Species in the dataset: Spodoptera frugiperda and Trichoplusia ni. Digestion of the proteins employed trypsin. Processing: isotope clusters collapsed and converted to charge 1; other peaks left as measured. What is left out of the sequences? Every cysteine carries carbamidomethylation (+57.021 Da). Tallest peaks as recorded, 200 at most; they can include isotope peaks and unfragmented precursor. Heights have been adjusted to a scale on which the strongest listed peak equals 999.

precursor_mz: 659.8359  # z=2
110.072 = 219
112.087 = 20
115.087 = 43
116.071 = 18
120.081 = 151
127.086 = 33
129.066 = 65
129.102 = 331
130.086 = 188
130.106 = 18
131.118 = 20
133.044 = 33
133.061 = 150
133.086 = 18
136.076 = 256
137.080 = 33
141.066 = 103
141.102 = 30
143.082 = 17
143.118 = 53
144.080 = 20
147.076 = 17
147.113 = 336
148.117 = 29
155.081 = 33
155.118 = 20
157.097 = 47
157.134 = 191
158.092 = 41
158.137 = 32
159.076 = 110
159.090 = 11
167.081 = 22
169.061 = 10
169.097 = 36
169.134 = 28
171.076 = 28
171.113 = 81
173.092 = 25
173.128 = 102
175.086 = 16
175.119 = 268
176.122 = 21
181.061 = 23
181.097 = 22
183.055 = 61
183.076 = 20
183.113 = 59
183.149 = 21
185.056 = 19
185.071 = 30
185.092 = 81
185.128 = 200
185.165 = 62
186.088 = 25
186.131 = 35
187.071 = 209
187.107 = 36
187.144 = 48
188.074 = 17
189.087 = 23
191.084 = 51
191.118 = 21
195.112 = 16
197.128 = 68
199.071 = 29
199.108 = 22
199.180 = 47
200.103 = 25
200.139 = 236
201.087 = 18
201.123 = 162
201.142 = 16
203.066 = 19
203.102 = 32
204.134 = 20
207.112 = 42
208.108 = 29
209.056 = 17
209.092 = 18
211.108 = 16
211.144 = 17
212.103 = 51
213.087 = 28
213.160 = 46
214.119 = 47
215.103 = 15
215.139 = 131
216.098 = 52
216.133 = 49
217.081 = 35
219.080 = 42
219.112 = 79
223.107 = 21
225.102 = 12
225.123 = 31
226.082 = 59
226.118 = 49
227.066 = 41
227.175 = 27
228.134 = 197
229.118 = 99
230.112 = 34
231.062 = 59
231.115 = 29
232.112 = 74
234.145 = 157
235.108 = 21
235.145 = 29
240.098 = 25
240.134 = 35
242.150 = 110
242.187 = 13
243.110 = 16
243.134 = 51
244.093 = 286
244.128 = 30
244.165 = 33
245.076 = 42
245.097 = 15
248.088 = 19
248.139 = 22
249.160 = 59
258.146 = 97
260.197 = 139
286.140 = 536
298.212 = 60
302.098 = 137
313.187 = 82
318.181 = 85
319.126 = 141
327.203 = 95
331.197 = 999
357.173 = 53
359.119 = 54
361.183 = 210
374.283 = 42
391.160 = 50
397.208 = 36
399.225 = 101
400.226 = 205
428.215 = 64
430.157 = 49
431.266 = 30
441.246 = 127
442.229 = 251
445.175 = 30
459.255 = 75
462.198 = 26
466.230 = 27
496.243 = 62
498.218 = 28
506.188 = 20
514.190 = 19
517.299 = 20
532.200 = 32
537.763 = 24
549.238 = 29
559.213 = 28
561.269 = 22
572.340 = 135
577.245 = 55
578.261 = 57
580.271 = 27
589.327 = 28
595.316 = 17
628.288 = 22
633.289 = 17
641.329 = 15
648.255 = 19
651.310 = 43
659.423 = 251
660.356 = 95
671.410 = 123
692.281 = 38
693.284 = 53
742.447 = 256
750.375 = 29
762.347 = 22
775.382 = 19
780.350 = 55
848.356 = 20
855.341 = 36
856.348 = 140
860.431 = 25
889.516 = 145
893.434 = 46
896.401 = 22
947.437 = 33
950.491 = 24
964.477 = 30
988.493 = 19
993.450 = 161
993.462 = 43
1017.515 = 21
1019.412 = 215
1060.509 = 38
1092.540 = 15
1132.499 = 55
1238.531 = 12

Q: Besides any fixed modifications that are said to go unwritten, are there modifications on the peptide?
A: No modification to report.

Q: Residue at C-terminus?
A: It is lysine (K).

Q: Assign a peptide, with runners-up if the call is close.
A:
1. ADDQFAVIQPSK | very high, 99%

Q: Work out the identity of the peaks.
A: 147.113 = y1, 234.145 = y2, 331.197 = y3, 459.255 = y4, 572.340 = y5, 671.410 = y6, 742.447 = y7, 889.516 = y8, 187.071 = b2, 302.098 = b3, 430.157 = b4, 129.102 = y1-H2O, 130.086 = y1-NH3, 216.133 = y2-H2O, 313.187 = y3-H2O, 441.246 = y4-H2O, 442.229 = y4-NH3, 327.203 = y6-H2O++, 169.061 = b2-H2O, 559.213 = b5-H2O, 159.076 = a2, 318.181 = internal-FAV, 359.119 = internal-DDQ, 391.160 = internal-DQF, 431.266 = internal-FAVI, 462.198 = internal-DQFA, 506.188 = internal-DDQF, 120.081 = imm F, 130.106 = y1-H2O M+1, 148.117 = y1 M+1, 188.074 = b2 M+1

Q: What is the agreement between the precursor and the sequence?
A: Referenced to the computed m/z of 659.8355, the error is +0.6 ppm.

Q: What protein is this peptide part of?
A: tRNA (guanosine(18)-2'-O)-methyltransferase TARBP1 (LOC118265605, A0A9R0CZ49, Spodoptera frugiperda), residues 1204 to 1215 (other genes whose proteins hold it: 1).